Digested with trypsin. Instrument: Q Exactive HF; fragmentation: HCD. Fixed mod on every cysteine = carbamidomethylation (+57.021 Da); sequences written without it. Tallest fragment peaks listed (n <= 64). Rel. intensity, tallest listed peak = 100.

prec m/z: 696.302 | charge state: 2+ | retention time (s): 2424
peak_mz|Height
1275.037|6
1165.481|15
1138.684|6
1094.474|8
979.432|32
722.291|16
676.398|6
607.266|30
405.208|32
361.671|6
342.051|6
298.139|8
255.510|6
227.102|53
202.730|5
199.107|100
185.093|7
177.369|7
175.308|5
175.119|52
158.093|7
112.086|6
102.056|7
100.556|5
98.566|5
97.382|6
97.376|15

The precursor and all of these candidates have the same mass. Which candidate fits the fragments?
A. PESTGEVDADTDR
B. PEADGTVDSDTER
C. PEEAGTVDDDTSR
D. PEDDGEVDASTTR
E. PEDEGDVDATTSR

B fits best. Compare the matched b and y ions: 3 for A, 8 for B, 3 for C, 3 for D and 3 for E.

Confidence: 0.99
Assigned peaks: immonium E at 102.056; immonium R-NH3 at 112.086; y1-NH3 at 158.093; y1 at 175.119; a2 at 199.107; b2 at 227.102; b3 at 298.139; y3 at 405.208; y5 at 607.266; y6 at 722.291; y9 at 979.432; y11 at 1165.481